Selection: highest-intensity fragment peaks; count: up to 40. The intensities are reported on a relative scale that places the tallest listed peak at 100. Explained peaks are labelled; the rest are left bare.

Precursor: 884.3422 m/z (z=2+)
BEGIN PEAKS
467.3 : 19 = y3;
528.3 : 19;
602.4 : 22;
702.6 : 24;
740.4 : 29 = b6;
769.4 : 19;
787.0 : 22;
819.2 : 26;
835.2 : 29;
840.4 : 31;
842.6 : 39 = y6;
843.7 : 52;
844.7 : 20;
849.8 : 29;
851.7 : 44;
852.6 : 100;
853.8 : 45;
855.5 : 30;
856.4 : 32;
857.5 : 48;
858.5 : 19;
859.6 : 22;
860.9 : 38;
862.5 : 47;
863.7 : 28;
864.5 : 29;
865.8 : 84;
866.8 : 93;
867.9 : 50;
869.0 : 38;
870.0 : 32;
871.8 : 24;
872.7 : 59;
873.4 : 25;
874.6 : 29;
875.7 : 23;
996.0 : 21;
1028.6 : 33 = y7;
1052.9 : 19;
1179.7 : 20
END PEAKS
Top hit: M[+15.9949]NSM[+15.9949]EDWNNFEYR
Estimated probability: 90%
Mods: oxidation on M1 and oxidation on M4
Calculated mass: 1766.6665 Da
Mass error: +1.9 ppm
Matched intensity: 9%
Backbone bonds with an ion: 3 of 12
Source protein: NADH dehydrogenase subunit 7 (ndhH, C7B2J8)
Residues whose order the peaks leave open: M1-D6, N8-F10, E11-R13

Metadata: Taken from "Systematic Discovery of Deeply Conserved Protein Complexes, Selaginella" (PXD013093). Biological source: Selaginella moellendorffii. Recorded for this sample: run type: fraction series; material: green tissue; extract: native protein extract, size exclusion chromatography; fraction: SEC fraction 12. Protease: trypsin. The peptides were measured on Orbitrap Fusion Lumos. Expect fragment mass errors of up to 0.5 m/z.